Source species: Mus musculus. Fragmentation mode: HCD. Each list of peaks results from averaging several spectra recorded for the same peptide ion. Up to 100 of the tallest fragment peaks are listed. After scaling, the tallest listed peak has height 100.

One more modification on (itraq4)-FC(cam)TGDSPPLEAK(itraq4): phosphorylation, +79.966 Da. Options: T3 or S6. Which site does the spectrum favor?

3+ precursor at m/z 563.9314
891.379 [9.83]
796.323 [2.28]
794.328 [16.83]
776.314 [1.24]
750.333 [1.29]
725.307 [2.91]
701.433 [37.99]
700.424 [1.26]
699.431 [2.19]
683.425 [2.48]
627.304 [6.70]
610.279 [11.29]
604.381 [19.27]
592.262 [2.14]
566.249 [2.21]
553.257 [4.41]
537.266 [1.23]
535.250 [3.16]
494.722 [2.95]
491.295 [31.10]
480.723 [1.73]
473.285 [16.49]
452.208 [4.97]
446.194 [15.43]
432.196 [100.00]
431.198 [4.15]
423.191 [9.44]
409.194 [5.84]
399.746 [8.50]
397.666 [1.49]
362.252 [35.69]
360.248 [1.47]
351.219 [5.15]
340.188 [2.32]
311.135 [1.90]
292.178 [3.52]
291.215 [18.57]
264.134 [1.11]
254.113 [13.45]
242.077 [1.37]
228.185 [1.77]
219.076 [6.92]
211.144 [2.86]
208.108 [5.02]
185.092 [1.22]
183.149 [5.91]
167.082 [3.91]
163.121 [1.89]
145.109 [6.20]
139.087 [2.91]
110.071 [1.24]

S6 carries the modification: (itraq4)-FC(cam)TGDS(ph)PPLEAK(itraq4). A fit to b3 at 553.257, b4 at 610.279 and b5 at 725.307 is obtained with S6 and not with T3.

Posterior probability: 99%
Annotation:
intact tag 145.109
PL-CO internal 183.149
PL internal 211.144
y1 291.215
b1 292.178
PLE internal 340.188
y5 2+ 351.219
y2 362.252
y6 2+ 399.746
b2 452.208
y3-H2O 473.285
y3 491.295
b3-H2O 535.250
b3 553.257
b4-H2O 592.262
y4 604.381
b4 610.279
y5-H2O 683.425
y5 701.433
b5 725.307
b6-H3PO4 794.328
b7-H3PO4 891.379